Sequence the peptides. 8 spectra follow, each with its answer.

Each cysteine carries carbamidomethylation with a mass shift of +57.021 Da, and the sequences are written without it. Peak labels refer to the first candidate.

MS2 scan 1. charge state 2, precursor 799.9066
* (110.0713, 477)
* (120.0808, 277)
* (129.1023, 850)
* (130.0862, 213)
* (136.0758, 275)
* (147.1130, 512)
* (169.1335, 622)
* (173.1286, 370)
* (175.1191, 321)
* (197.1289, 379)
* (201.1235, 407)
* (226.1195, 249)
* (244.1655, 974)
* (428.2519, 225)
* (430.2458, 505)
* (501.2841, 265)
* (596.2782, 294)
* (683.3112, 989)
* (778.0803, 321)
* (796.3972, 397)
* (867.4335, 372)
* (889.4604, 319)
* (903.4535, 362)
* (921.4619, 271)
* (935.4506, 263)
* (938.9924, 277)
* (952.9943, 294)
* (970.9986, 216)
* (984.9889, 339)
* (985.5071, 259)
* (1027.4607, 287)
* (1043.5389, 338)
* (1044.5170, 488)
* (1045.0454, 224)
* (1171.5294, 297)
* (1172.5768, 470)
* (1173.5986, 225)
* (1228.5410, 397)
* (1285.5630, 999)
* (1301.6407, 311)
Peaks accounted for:
129.1023: y1-H2O
169.1335: a2
147.1130: y1
430.2458: y3
197.1289: b2
1301.6407: y11
501.2841: y4
428.2519: internal KDLA
130.0862: y1-NH3
Best match: PVTEKDLAEDAPWK (confident)
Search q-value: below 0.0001
Protein: Filamin-B (FLNB, O75369)
Order not shown by the fragments: P1-V2, E4-D10, P12-W13

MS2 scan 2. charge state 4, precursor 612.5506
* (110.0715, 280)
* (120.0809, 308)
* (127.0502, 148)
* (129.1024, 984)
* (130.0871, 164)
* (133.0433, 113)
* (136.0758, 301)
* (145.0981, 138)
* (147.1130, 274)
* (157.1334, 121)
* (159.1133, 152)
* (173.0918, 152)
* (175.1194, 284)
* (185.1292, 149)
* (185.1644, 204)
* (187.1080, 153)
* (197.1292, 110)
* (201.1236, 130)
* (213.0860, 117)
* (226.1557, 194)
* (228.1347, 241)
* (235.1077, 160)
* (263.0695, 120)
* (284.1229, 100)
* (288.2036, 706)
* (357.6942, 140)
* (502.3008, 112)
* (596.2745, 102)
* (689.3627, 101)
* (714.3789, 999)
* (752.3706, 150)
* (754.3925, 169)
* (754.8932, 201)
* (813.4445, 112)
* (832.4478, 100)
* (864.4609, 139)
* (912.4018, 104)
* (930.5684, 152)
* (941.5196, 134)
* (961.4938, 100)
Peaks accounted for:
714.3789: y6
288.2036: y2
175.1194: y1
357.6942: y6++
864.4609: y15++
813.4445: y7
502.3008: y4
Best match: GDM[Oxidation]DVSVPKVEGEM[Oxidation]KVPDVDIR (probable)
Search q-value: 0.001
Protein: Neuroblast differentiation-associated protein AHNAK (AHNAK, Q09666)
Order not shown by the fragments: G1-V7, P8-K15, P17-D18, V19-D20

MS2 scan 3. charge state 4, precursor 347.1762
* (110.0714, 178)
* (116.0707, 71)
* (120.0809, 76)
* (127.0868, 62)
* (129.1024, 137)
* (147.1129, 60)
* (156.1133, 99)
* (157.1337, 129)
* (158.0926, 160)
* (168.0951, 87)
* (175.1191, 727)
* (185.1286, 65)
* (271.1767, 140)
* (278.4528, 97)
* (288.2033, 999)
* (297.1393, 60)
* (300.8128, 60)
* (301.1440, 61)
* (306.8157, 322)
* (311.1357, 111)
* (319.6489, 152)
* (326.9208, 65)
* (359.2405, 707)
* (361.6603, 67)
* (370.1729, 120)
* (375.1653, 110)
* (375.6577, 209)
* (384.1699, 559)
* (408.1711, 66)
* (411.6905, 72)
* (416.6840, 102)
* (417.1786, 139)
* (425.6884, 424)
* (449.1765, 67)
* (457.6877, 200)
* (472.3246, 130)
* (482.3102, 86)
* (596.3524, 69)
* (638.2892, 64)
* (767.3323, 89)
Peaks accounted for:
288.2033: y2
175.1191: y1
359.2405: y3
384.1699: b6++
375.6577: b6-NH3++
457.6877: b7++
110.0714: Imm-H
158.0926: y1-NH3
319.6489: b5++
271.1767: y2-NH3
472.3246: y4
157.1337: internal LA-CO
311.1357: b5-NH3++
375.1653: b6-H2O++
767.3323: b6
449.1765: b7-NH3++
185.1286: internal LA
638.2892: b5
Best match: KNHEEEM[Oxidation]LALR (confident)
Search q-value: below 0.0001
Protein: Keratin, type I cytoskeletal 16 (KRT16, P08779)
Order not shown by the fragments: K1-E5

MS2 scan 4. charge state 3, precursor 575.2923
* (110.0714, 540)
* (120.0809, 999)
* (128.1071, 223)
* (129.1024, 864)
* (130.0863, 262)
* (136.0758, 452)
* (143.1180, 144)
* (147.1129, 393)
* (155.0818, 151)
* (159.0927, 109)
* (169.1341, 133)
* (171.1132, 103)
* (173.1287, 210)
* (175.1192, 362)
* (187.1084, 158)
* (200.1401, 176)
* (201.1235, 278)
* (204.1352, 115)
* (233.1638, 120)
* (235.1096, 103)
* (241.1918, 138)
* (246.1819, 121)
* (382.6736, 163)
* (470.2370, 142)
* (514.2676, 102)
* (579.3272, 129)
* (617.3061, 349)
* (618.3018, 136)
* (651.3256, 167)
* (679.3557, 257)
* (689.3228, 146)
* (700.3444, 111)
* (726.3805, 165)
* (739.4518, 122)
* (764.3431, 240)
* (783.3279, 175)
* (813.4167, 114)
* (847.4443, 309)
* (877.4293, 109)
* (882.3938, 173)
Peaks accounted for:
120.0809: Imm-F
129.1024: y1-H2O
110.0714: Imm-H
136.0758: Imm-Y
147.1129: y1
617.3061: b5
847.4443: y7
130.0863: y1-NH3
764.3431: b6
651.3256: y5
382.6736: b6++
187.1084: y2-NH3
470.2370: b4
204.1352: y2
700.3444: b6-CH4SO
877.4293: b7
514.2676: y4
Best match: SRPEFM[Oxidation]LPVHFYGK (confident)
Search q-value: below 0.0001
Protein: Glycogen phosphorylase, liver form (PYGL, P06737)
Order not shown by the fragments: S1-E4, P8-V9, F11-Y12

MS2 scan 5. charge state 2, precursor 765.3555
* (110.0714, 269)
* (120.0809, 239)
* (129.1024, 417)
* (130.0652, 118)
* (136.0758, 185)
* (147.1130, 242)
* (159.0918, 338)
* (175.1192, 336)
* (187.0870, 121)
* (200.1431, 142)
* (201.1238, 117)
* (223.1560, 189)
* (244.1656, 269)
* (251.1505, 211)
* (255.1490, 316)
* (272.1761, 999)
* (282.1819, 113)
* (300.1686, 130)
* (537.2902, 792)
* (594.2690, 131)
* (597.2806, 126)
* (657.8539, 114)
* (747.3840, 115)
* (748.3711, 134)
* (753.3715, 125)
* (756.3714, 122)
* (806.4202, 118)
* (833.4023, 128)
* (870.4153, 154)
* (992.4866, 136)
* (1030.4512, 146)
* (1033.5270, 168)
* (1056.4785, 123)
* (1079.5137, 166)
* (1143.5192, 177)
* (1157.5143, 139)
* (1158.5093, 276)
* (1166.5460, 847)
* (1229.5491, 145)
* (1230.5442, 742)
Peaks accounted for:
272.1761: a2
1166.5460: y11-CH4SO
1230.5442: y11
159.0918: Imm-W
175.1192: y1
136.0758: Imm-Y
1143.5192: y10
1079.5137: y10-CH4SO
870.4153: y7
992.4866: y9-CH4SO
594.2690: y5
300.1686: b2
1056.4785: y9
806.4202: y7-CH4SO
Best match: WISSGEYIQM[Oxidation]SGR (confident)
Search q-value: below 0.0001
Protein: Exosome RNA helicase MTR4 (MTREX, P42285)
Order not shown by the fragments: W1-I2, G5-E6, Y7-I8, Q9-G12

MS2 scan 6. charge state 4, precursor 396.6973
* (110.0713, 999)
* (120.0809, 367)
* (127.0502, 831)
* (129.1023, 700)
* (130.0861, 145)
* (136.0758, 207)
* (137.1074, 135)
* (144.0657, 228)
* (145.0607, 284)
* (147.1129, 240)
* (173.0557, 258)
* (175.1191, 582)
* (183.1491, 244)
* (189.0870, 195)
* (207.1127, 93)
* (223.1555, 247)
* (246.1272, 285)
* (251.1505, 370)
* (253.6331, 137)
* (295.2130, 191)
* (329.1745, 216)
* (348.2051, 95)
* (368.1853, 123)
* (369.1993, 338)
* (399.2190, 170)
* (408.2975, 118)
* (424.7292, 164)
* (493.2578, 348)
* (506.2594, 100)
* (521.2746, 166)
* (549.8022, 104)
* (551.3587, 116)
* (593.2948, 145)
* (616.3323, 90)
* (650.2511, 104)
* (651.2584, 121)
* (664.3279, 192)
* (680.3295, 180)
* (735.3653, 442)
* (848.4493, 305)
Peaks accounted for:
110.0713: Imm-H
175.1191: y1
735.3653: y7
251.1505: internal LH
493.2578: y9++
369.1993: y3
848.4493: y8
145.0607: a2
173.0557: b2
223.1555: internal LH-CO
329.1745: y9+++
664.3279: y6
399.2190: y11+++
424.7292: y8++
593.2948: y5
253.6331: y4++
368.1853: y7++
549.8022: y10++
506.2594: y4
348.2051: internal PLH
Best match: GDDTPLHLAASHGHR (confident)
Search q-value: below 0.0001
Protein: Scaffold protein ILK (ILK, Q13418)
Order not shown by the fragments: G1-D2, D3-T4, G13-H14

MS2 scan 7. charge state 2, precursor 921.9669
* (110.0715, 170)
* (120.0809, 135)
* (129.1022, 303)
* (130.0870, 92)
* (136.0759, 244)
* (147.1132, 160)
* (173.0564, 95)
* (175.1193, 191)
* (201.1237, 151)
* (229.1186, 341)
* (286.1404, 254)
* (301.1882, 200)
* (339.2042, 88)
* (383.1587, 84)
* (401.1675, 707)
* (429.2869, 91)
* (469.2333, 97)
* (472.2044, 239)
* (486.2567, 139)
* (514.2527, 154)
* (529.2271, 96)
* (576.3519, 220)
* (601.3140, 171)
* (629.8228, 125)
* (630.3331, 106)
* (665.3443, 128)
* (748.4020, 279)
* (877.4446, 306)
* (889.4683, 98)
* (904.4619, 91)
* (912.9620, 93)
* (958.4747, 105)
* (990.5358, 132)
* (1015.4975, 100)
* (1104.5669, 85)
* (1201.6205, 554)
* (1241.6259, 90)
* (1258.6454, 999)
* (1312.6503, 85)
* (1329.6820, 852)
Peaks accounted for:
1258.6454: y12
1329.6820: y13
401.1675: b4
1201.6205: y11
229.1186: internal DL
877.4446: y8
129.1022: y1-H2O
748.4020: y7
286.1404: b3
576.3519: y5
301.1882: y3
601.3140: y11++
147.1132: y1
514.2527: b5
201.1237: internal DL-CO
486.2567: a5
120.0809: Imm-F
990.5358: y9
665.3443: y13++
629.8228: y12++
173.0564: b2
912.9620: parent-H2O++
130.0870: y1-NH3
429.2869: y4
1241.6259: y12-NH3
339.2042: internal IAGP
1104.5669: y10
1312.6503: y13-NH3
383.1587: b4-H2O
Best match: GDLDIAGPNLEGDFKGPK (confident)
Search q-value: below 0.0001
Protein: Neuroblast differentiation-associated protein AHNAK (AHNAK, Q09666)
Order not shown by the fragments: G1-D2, G12-D13, G16-P17

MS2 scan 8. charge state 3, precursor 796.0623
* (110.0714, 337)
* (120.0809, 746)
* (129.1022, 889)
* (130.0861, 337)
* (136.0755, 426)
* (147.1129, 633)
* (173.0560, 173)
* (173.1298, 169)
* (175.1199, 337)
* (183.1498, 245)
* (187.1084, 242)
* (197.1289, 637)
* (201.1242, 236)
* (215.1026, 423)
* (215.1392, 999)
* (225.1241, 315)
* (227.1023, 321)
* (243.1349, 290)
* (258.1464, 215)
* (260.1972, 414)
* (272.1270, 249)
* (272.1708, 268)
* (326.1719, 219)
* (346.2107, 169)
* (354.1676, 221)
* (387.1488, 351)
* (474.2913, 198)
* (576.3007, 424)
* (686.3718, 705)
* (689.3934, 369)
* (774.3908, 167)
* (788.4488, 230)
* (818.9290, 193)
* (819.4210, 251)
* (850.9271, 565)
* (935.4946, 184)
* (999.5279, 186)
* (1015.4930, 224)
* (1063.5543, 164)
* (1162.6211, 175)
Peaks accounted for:
129.1022: y1-H2O
686.3718: y6
147.1129: y1
850.9271: y15++
260.1972: y2
387.1488: b4
130.0861: y1-NH3
272.1270: b3
326.1719: internal PEV
474.2913: y4
818.9290: y15-CH4SO++
173.0560: b2
Best match: GDVDVSLPEVEGEM[Oxidation]KVPDVDIK (probable)
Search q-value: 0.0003
Protein: Neuroblast differentiation-associated protein AHNAK (AHNAK, Q09666)
Order not shown by the fragments: G1-D2, V5-L7, P8-V16, P17-D18, V19-D20

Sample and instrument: Species: Homo sapiens. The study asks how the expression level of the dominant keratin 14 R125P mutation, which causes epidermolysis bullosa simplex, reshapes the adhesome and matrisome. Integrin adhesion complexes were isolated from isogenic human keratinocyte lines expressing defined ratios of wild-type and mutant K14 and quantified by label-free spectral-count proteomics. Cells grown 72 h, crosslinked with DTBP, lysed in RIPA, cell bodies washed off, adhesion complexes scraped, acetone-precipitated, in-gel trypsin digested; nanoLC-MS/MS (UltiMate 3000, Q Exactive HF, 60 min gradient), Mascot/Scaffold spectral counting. Experimental condition: material: integrin adhesion complexes from keratinocytes; time: 72 h culture; extract: DTBP-crosslinked integrin adhesion complex isolation, in-gel trypsin digestion. Proteins were proteolysed with trypsin. Instrument | Q Exactive HF.